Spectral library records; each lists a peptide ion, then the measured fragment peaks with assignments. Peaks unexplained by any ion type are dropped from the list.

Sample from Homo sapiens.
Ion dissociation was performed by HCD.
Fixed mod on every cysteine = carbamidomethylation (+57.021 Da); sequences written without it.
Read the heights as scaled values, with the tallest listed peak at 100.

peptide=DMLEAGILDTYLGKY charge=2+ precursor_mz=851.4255
136.0755 14 imm. Y
186.1236 37 internal GK
215.1383 13 internal LE-CO
219.0793 71 a(2)
243.1334 37 internal LE
247.0744 100 b(2)
265.1182 5 internal TY
310.1749 15 y(2)
314.1704 12 internal LEA
360.1567 31 b(3)
362.1331 5 internal DTY-H2O
367.1970 30 y(3)
380.1439 8 internal DTY
480.2823 21 y(4)
489.2012 10 b(4)
617.2582 10 b(6)
643.3406 12 y(5)
663.3356 8 y(12)-NH3²⁺
744.3888 14 y(6)
859.4128 12 y(7)
972.5034 18 y(8)
1142.6088 26 y(10)
1213.6443 22 y(11)
1324.6863 4 y(12)-H2O
1342.6836 10 y(12)
Assignment confidence: 99%

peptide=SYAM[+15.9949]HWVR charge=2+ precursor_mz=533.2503
110.0715 7 imm. H
136.0757 16 imm. Y
175.1190 23 y(1)
219.0795 3 internal AM[+15.9949]
223.1077 100 a(2)
251.1026 35 b(2)
274.1873 12 y(2)
299.1664 15 y(4)²⁺
322.1397 17 b(3)
340.6851 9 y(5)-CH4SO²⁺
372.6841 7 y(5)²⁺
376.2036 21 y(6)-CH4SO²⁺
408.2025 17 y(6)²⁺
457.7350 9 y(7)-CH4SO²⁺
460.2670 20 y(3)
489.7342 9 y(7)²⁺
501.2512 30 parent-CH4SO²⁺
524.2476 2 parent-H2O²⁺
597.3260 29 y(4)
680.3625 16 y(5)-CH4SO
744.3624 8 y(5)
751.3998 34 y(6)-CH4SO
815.3982 18 y(6)
Assignment confidence: 99%

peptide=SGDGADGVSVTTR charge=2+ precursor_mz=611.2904
145.0607 10 b(2)
260.0881 16 b(3)
276.1676 4 y(2)
317.1087 10 b(4)
359.1203 5 internal DGAD
360.1530 8 a(5)
370.1365 22 b(5)-H2O
377.2155 26 y(3)
388.1461 23 b(5)
476.2848 11 y(4)
485.1626 9 b(6)-H2O
503.1753 22 b(6)
539.2640 4 y(11)²⁺
542.1874 4 b(7)-H2O
563.3159 100 y(5)
602.2861 36 parent-H2O²⁺
641.2513 13 b(8)-H2O
659.2659 24 b(8)
662.3820 11 y(6)
719.4059 67 y(7)
728.2822 7 b(9)-H2O
834.4323 89 y(8)
905.4652 18 y(9)
962.5002 22 y(10)
Assignment confidence: 99%